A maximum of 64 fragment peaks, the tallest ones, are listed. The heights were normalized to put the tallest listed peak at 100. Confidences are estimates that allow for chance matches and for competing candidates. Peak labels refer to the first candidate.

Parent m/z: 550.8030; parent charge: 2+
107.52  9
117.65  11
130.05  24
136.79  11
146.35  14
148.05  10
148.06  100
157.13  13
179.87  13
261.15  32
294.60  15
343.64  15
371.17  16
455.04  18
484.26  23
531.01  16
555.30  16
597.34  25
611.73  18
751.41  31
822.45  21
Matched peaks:
148.06  y1+ +E
261.15  y2+ +L
555.30  b5+
130.05  y1-H2O+
751.41  b7-H2O+
822.45  b8-H2O+
371.17  PSW internal
484.26  PSWL internal
597.34  PSWLL internal
Best candidate: APSWLLTALE (probable, 90%)
Formula: C52H81N11O15
Calculated mass: 1099.5914 Da
Error: +0.1 ppm
Intensity explained: 64%
Cleavages seen: 3 of 9
Neutral mass: 1099.591 Da

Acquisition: In terms of species, the sample is from Saccharomyces cerevisiae. The protease used was trypsin.